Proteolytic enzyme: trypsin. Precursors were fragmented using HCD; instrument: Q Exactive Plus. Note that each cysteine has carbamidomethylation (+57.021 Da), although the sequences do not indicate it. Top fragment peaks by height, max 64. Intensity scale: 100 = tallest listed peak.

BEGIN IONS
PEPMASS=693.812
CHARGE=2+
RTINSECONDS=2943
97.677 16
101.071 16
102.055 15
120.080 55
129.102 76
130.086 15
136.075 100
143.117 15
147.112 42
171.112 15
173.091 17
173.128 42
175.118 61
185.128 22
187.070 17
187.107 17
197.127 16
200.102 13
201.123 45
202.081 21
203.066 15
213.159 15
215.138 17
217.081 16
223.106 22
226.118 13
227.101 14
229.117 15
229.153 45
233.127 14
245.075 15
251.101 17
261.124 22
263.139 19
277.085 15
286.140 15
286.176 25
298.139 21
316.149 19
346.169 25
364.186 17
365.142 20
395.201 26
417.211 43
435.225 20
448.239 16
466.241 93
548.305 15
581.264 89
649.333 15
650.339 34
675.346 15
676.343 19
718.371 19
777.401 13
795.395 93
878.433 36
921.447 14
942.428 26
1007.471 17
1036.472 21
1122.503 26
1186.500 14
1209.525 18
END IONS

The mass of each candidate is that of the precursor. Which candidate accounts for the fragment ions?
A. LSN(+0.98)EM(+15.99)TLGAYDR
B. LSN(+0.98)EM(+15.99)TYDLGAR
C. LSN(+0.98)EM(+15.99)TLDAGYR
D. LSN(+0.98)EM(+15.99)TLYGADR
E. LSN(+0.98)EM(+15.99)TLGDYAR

Option C.

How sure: 99%
Fragment matches: y1+ 175.118; y3+ 395.201; y4+ 466.241; y5+ 581.264; y7+ 795.395; y8+ 942.428; y10+ 1186.500; b2+ 201.123; b3+ 316.149; y6-H2O+ 676.343; y8-CH4SO+ 878.433; y9-CH4SO+ 1007.471; y10-CH4SO+ 1122.503; b3-H2O+ 298.139; a2+ 173.128; Imm-E 102.055; Imm-Y 136.075